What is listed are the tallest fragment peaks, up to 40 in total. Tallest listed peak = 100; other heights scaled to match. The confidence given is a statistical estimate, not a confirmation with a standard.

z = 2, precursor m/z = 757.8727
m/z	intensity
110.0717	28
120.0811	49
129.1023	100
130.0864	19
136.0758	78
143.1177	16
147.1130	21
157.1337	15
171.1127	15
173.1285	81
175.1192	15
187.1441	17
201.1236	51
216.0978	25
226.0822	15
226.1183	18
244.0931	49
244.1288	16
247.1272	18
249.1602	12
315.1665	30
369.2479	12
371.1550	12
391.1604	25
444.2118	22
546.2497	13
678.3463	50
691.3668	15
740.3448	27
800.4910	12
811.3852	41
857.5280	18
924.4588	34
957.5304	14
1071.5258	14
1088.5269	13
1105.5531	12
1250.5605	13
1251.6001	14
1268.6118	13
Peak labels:
247.13: y2 +ID
740.34: y6
811.39: y7 +A
924.46: y8 +L
1071.53: y9 +F
201.12: b2 +SL
315.17: b3 +N
444.21: b4 +E
1105.55: b10
1268.61: b11 +Y
691.37: b12^2+ +I
1088.53: b10-NH3
1251.60: b11-NH3
173.13: a2
216.10: internal NE-CO
226.08: internal NE-H2O
244.09: internal NE
244.13: internal DK
391.16: internal NEF
120.08: imm(F)
136.08: imm(Y)
Match: SLNEFLADKSYID
Probability: 0.99
Chemical formula: C68H103N15O24
Intensity explained: 61%
Bond coverage: 9 of 12
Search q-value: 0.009
Protein: Translation elongation factor 1 subunit beta (EFB1, A0A1D8PM35)
Residues: 14-26
Taxon: Candida albicans
Precursor neutral mass: 1513.731 Da

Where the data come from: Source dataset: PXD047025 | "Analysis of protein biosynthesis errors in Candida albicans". organism=Candida albicans. Experimental condition: strain: T0; genotype: wild type; material: cells; medium: YPD; time: exponential phase (OD 1.0-1.5). Digestion protease: trypsin. Source instrument: Q Exactive.